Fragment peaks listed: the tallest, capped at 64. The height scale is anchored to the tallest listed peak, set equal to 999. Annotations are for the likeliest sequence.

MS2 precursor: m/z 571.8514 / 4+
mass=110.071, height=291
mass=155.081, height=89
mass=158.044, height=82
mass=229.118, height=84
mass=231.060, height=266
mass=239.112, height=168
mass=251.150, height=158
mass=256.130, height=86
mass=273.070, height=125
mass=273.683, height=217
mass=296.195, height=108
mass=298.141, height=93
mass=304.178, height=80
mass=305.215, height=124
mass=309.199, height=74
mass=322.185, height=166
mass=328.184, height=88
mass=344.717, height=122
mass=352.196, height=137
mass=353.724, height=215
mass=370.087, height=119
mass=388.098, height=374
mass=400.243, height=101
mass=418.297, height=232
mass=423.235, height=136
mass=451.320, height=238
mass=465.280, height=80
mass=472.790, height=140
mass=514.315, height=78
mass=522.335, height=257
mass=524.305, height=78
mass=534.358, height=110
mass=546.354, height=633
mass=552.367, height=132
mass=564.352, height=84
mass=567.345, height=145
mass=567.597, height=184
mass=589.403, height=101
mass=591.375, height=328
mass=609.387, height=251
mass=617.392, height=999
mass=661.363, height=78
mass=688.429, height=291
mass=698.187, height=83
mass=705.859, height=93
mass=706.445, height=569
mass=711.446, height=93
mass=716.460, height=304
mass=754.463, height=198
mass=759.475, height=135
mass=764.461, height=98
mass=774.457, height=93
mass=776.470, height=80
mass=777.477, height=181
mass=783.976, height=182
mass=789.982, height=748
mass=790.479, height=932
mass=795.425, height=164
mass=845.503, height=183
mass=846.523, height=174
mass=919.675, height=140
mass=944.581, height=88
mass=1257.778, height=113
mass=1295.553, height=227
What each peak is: 451.320 (y1); 552.367 (y2); 609.387 (y3); 706.445 (y4); 353.724 (y4++); 777.477 (y5); 514.315 (y7++); 418.297 (b1); 546.354 (b2); 617.392 (b3); 716.460 (b4); 845.503 (b5); 944.581 (b6); 1257.778 (b9); 754.463 (b11++); 789.982 (b12++); 534.358 (y2-H2O); 591.375 (y3-H2O); 296.195 (y3-H2O++); 688.429 (y4-H2O); 344.717 (y4-H2O++); 759.475 (y5-H2O); 711.446 (y11-H2O++); 589.403 (a3); 567.345 (prec-H2O++++); 567.597 (prec-NH3++++); 155.081 (PG internal); 229.118 (VE internal); 239.112 (TH internal); 251.150 (HL internal); 256.130 (PGT internal); 322.185 (HLA internal); 328.184 (VEV internal); 352.196 (ITH internal); 423.235 (THLA internal); 465.280 (ITHL internal); 110.071 (immonium H); 305.215 (intact tag); 790.479 (b12++ isotope)
ID: (+304.21)-LQAVEVVITHLAPGTK(+304.21) (confident, 99%)
PTMs: a TMTpro tag on the N-terminus and a TMTpro tag on K16; Error: -2.0 ppm; Bond coverage: 12 of 15; From protein: Calcium-regulated heat-stable protein 1 (CARHSP1, Q9Y2V2); Position in protein: 121-136; Residues whose order the peaks leave open: V7-T9, H10-L11

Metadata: The analysed material came from Homo sapiens. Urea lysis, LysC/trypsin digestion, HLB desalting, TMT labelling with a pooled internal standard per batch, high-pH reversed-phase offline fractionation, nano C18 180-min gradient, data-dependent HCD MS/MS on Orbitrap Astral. Experimental condition: run type: fraction series; material: spinal cord tissue; extract: high-pH reversed-phase peptide fraction; fraction: 43. Proteins were digested with trypsin. Acquisition details: instrument Orbitrap Astral, fragmentation HCD.